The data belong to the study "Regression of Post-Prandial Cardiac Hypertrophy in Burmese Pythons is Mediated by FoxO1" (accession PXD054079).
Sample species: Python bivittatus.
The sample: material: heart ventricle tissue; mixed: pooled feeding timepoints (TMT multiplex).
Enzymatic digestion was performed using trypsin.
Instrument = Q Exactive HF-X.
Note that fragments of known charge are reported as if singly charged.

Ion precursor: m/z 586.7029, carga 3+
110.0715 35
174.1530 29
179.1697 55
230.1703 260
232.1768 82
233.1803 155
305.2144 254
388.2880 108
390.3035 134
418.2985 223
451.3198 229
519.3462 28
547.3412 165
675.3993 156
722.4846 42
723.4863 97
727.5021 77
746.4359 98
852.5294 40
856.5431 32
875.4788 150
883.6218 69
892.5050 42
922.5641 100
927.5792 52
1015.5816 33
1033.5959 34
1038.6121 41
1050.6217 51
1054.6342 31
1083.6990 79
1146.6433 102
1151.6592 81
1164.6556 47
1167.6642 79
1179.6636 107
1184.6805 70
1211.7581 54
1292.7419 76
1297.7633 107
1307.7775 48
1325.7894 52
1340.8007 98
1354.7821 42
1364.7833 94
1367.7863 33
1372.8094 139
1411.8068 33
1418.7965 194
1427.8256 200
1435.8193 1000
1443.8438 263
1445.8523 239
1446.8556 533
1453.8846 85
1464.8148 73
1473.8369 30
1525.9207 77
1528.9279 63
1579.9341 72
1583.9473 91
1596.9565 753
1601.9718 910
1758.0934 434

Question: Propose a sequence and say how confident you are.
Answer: [+304.2071]-LEQAEK[+304.2071]K[+304.2071]
Confidence in the match: almost certain

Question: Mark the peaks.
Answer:
451.3198 y(1) +K[+304.2071]
883.6218 y(2) +K[+304.2071]
1083.6990 y(4) +AE
1211.7581 y(5) +Q
1340.8007 y(6) +E
418.2985 b(1) +[+304.2071]-L
547.3412 b(2) +E
675.3993 b(3) +Q
746.4359 b(4) +A
875.4788 b(5) +E
1307.7775 b(6) +K[+304.2071]
390.3035 a(1)
519.3462 a(2)
1758.0934 precursor
305.2144 whole tag

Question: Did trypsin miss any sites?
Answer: 1, C-terminal to K6.

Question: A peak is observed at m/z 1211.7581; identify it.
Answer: The peak at m/z 1211.7581 belongs to y(5), i.e. the last 5 residues (QAEKK), charge 1+.